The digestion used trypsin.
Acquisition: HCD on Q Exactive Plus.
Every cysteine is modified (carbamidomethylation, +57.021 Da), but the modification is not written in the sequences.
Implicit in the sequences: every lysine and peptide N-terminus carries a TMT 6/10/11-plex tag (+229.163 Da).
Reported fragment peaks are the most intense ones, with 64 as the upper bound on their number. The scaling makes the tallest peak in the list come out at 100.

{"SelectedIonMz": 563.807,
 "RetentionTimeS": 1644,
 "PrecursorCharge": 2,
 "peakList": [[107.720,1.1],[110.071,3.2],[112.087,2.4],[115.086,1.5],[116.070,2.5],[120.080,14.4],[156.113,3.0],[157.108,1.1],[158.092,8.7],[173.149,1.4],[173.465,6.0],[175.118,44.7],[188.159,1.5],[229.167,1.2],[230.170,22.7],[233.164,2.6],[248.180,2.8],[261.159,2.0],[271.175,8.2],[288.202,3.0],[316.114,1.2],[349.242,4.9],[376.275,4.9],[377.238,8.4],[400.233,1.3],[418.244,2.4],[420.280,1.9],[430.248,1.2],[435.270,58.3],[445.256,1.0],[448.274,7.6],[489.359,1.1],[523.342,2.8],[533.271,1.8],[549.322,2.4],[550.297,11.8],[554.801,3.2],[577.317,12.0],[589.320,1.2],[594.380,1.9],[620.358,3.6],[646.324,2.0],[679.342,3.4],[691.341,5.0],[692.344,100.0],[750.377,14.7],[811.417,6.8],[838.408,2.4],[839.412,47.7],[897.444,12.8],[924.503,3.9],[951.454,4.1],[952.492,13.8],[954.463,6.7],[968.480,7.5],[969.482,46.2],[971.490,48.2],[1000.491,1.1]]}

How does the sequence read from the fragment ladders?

Converting the precursor at m/z 563.807 (2+) to neutral mass gives 1125.599 Da.

y series, C-terminal end first, starting from the mass of water plus a proton (19.018):
y1 175.118: +156.100 = R
y2 288.202: +113.084 = L/I
y3 435.270: +147.068 = F
y4 550.297: +115.027 = D
y5 679.342: +129.045 = E
y6 750.377: +71.035 = A
Last y -> MH+ (whole peptide): 376.23 = F with the terminal +229.16

b series from the N-terminal end, starting value H+ (1.007):
b1 377.238: +376.231 = F with the terminal +229.16
b2 448.274: +71.036 = A
b3 577.317: +129.043 = E
b4 692.344: +115.027 = D
b5 839.412: +147.068 = F
b6 952.492: +113.080 = L/I
Beyond the last b ion, up to the whole peptide (MH+, less water): 156.10 = R

For the matched peptide, FAEDFLR, the calculated mass is 1125.602 Da. The steps do not tell L from I, so the letters chosen there are not shown by the ladders.

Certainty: high, 99%
Ion assignments: 175.118: y1 | 288.202: y2 | 435.270: y3 | 550.297: y4 | 679.342: y5 | 750.377: y6 | 377.238: b1 | 448.274: b2 | 577.317: b3 | 692.344: b4 | 839.412: b5 | 952.492: b6 | 157.108: y1-H2O | 158.092: y1-NH3 | 271.175: y2-NH3 | 418.244: y3-NH3 | 533.271: y4-NH3 | 349.242: a1 | 420.280: a2 | 549.322: a3 | 811.417: a5 | 924.503: a6 | 554.801: precursor-H2O++ | 233.164: internal FL-CO | 261.159: internal FL | 316.114: internal AED | 112.087: imm R-NH3 | 120.080: imm F | 230.170: whole tag